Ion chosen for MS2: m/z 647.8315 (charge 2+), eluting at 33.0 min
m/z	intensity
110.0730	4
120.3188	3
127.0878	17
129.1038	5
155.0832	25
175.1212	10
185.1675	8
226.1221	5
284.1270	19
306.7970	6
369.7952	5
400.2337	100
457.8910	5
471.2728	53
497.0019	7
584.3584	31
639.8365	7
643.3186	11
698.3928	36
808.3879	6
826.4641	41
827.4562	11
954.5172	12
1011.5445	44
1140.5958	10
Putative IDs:
1. GPEGQQNLAPGAR (99%)
Elemental formula: C53H87N19O19
Monoisotopic mass: 1293.6426 Da
Precursor error: +4.5 ppm
Explained intensity: 76%
Bond coverage: 8 of 12
Observed mass: 1293.648 Da
Annotation: 127.0878 a2+; 155.0832 b2+; 175.1212 y1+; 226.1221 int APG; 284.1270 b3+; 400.2337 y4+; 471.2728 y5+; 584.3584 y6+; 826.4641 y8+; 954.5172 y9+; 1011.5445 y10+; 1140.5958 y11+

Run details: This sample is of Homo sapiens origin. Acquired with HCD fragmentation.